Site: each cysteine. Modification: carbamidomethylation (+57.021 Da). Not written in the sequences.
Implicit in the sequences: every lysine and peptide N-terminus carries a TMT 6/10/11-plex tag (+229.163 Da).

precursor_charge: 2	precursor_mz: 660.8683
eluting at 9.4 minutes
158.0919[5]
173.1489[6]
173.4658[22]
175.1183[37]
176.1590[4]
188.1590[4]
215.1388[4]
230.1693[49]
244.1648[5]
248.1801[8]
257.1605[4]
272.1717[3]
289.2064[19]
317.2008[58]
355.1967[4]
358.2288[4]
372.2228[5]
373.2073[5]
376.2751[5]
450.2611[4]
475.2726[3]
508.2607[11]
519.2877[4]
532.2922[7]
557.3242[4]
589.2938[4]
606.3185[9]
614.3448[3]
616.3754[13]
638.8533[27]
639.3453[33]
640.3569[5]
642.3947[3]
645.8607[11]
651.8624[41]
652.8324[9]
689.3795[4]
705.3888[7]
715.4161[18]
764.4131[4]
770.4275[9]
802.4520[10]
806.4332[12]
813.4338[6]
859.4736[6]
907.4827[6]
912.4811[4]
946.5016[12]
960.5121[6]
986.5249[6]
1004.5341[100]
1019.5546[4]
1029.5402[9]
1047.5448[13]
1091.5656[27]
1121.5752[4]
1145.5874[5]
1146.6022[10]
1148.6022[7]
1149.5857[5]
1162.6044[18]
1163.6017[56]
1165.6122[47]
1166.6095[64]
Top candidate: SPTTVSGSTVR, 0.99
Calculated monoisotopic mass: 1319.7248 Da
Error: -2.1 ppm
Share of listed intensity explained: 47%
Bonds covered: 10 of 10
From protein: Membrane anchor Opy2 N-terminal domain-containing protein (CTHT_0051650, G0SDG0)
Protein positions: 359-369
Neutral mass: 1319.722 Da
Order taken from the database: none
Assignments: 158.0919 -> y1-NH3 | 175.1183 -> y1 | 230.1693 -> whole tag | 257.1605 -> y2-NH3 | 289.2064 -> a1 | 317.2008 -> b1 | 519.2877 -> y5 | 589.2938 -> y6-NH3 | 606.3185 -> y6 | 651.8624 -> parent-H2O++ | 705.3888 -> y7 | 715.4161 -> b5 | 802.4520 -> b6 | 806.4332 -> y8 | 859.4736 -> b7 | 907.4827 -> y9 | 946.5016 -> b8 | 986.5249 -> y10-H2O | 1004.5341 -> y10 | 1019.5546 -> a9 | 1029.5402 -> b9-H2O | 1047.5448 -> b9

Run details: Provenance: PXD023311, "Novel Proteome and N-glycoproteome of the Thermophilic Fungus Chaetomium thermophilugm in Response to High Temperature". Species: Thermochaetoides thermophila. Conditions of this sample: strain: CGMCC 3.17990; material: mycelium; medium: CCM medium; time: 3 days growth; temperature: 30, 50 and 55 °C mixed in one TMT set; fraction: 12. Cleavage enzyme: trypsin. Instrument = Q Exactive Plus; fragmentation = HCD.